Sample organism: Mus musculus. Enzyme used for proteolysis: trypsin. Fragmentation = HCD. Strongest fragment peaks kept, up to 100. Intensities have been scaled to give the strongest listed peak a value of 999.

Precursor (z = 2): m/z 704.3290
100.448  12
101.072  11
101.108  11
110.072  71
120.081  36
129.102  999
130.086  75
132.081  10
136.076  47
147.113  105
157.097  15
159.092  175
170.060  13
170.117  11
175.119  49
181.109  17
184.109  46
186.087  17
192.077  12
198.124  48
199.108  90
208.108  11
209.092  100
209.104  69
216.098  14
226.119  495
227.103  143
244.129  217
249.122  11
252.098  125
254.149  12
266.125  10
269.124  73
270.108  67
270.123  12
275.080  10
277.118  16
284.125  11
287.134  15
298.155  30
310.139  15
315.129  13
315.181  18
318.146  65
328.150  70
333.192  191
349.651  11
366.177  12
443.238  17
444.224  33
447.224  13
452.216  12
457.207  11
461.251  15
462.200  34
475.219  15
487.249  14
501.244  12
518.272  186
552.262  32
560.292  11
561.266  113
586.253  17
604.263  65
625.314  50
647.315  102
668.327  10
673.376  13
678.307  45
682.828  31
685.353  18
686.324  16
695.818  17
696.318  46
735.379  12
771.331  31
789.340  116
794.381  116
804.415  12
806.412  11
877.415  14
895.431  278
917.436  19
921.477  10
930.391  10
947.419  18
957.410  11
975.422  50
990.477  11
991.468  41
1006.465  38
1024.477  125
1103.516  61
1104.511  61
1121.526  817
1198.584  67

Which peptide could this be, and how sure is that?
(+43.01)-DKPETFEGQWK (prob. 0.90)

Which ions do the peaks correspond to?
129.102 → y1-H2O
1121.526 → y9
895.431 → y7
333.192 → y2
518.272 → y4
159.092 → immonium W
227.103 → int(PE)
1024.477 → y8
794.381 → y6
561.266 → y9++
147.113 → y1
647.315 → y5
209.092 → int(PE-H2O)
199.108 → int(PE-CO)
130.086 → y1-NH3
269.124 → b2-H2O
328.150 → int(PET)
270.108 → b2-NH3
604.263 → int(PETFE)
1104.511 → y9-H2O isotope
1103.516 → y9-H2O
625.314 → y10++
1006.465 → y8-H2O
120.081 → immonium F
462.200 → int(FEGQ)
444.224 → y3-NH3
552.262 → y9-H2O++
947.419 → b8
315.181 → y2-H2O
695.818 → parent-NH3++
186.087 → int(GQ)
443.238 → y3-H2O
277.118 → int(FE)
475.219 → int(PETF)
310.139 → int(PET-H2O)
461.251 → y3
287.134 → b2
877.415 → y7-H2O
315.129 → int(EGQ)
501.244 → y4-NH3
366.177 → b3-H2O
249.122 → int(TF)
101.072 → immonium Q
101.108 → immonium K
930.391 → b8-NH3

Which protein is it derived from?
Methylsterol monooxygenase 1 (Msmo1, Q9CRA4), residues 86 to 96.